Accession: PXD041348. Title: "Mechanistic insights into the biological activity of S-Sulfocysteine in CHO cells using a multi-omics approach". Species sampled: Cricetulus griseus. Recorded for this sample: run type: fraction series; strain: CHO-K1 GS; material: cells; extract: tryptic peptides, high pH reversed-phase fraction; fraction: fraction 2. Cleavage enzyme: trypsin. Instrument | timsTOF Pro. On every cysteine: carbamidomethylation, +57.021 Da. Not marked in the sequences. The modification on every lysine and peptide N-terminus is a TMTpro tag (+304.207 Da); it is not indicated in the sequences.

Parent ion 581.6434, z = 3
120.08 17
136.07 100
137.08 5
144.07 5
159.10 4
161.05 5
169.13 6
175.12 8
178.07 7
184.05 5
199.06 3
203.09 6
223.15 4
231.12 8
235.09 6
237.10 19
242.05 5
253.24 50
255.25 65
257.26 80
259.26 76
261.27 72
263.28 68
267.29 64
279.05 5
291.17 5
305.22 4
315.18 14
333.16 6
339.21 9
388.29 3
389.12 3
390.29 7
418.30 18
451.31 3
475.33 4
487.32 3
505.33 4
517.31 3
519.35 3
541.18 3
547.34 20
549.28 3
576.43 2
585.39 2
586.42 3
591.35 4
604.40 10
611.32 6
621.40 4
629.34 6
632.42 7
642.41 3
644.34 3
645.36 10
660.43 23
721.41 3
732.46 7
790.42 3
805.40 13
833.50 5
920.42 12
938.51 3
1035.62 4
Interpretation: IELYDCQQITR
Est. probability: 0.99
Formula: C69[13C]7H124N18[15N]2O24S
Backbone bonds with an ion: 8 of 10
Measured neutral mass: 1741.908 Da
Peak annotations:
120.08 17 unknown
136.07 100 Imm-Y
137.08 5 Imm-Y isotope
144.07 5 unknown
159.10 4 unknown
161.05 5 unknown
169.13 6 unknown
175.12 8 y1
178.07 7 unknown
184.05 5 unknown
199.06 3 unknown
203.09 6 unknown
223.15 4 unknown
231.12 8 unknown
235.09 6 unknown
237.10 19 unknown
242.05 5 unknown
253.24 50 unknown
255.25 65 unknown
257.26 80 unknown
259.26 76 unknown
261.27 72 unknown
263.28 68 unknown
267.29 64 unknown
279.05 5 unknown
291.17 5 unknown
305.22 4 unknown
315.18 14 unknown
333.16 6 unknown
339.21 9 unknown
388.29 3 unknown
389.12 3 unknown
390.29 7 unknown
418.30 18 b1
451.31 3 unknown
475.33 4 unknown
487.32 3 unknown
505.33 4 unknown
517.31 3 y4
519.35 3 a2
541.18 3 unknown
547.34 20 b2
549.28 3 unknown
576.43 2 unknown
585.39 2 unknown
586.42 3 unknown
591.35 4 unknown
604.40 10 unknown
611.32 6 unknown
621.40 4 unknown
629.34 6 unknown
632.42 7 a3
642.41 3 b3-H2O
644.34 3 unknown
645.36 10 y5
660.43 23 b3
721.41 3 unknown
732.46 7 unknown
790.42 3 unknown
805.40 13 y6
833.50 5 unknown
920.42 12 y7
938.51 3 b5
1035.62 4 unknown